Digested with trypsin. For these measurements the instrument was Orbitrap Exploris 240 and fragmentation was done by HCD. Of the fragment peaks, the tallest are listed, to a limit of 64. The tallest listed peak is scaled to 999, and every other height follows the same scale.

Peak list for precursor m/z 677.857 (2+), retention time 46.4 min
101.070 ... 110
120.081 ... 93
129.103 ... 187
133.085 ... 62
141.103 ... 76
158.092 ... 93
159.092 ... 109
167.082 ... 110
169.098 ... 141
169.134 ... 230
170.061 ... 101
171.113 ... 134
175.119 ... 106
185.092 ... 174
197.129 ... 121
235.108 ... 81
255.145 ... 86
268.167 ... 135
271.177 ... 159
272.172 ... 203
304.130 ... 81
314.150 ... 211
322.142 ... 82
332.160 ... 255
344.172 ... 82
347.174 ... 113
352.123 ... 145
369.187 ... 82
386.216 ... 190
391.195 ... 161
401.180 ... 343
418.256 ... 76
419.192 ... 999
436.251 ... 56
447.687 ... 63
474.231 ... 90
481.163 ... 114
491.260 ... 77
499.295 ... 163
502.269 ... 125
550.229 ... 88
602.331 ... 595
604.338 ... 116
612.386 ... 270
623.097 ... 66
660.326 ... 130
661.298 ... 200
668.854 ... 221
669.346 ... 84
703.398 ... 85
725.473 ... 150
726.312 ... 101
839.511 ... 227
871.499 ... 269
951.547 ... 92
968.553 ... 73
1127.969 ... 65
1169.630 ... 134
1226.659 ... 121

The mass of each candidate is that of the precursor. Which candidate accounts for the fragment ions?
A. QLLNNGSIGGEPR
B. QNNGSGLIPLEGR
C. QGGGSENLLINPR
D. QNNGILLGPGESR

The answer is C.

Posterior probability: 99%
Fragment ions: 175.12 is y1 | 272.17 is y2 | 386.22 is y3 | 499.30 is y4 | 612.39 is y5 | 725.47 is y6 | 839.51 is y7 | 968.55 is y8 | 1169.63 is y11 | 1226.66 is y12 | 255.15 is y2-NH3 | 369.19 is y3-NH3 | 726.31 is b8-NH3 | 101.07 is a1 | 158.09 is a2 | 668.85 is p-H2O++ | 669.35 is p-NH3++